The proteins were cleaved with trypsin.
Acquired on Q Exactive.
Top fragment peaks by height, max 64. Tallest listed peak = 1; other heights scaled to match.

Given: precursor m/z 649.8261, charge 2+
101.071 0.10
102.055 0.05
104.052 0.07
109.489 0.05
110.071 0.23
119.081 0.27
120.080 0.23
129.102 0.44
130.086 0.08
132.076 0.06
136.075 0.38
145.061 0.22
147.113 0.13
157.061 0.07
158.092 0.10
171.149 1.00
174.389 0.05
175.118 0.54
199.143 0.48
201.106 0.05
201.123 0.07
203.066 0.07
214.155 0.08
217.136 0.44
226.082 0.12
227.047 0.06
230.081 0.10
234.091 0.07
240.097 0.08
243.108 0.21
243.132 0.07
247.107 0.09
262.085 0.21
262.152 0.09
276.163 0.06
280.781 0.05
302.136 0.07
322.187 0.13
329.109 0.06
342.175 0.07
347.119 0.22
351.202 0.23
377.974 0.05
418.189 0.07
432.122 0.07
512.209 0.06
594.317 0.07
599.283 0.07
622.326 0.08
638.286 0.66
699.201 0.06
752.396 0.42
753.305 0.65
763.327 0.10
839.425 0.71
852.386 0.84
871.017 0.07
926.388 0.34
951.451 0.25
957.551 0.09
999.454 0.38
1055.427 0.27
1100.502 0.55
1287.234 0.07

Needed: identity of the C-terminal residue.
K, lysine.

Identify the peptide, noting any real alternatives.
VVTC(+57.02)STGGSVGFK (prob. 99%)

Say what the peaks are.
m/z 120.080: Imm-F
m/z 129.102: y1-H2O
m/z 130.086: y1-NH3
m/z 147.113: y1
m/z 171.149: a2
m/z 199.143: b2
m/z 351.202: y3
m/z 594.317: y6
m/z 752.396: y8
m/z 839.425: y9
m/z 999.454: y10
m/z 1100.502: y11

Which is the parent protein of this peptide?
RP-S11 (MEDL_50301, A0A8S3TXN7), residues 135 to 147.

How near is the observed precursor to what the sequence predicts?
The calculated m/z is 649.8241, so the error is +3.1 ppm.

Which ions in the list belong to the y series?
y1, y3, y6, y8, y9, y10 and y11.

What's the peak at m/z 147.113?
m/z 147.113: y1, the last residue (K), charge 1+.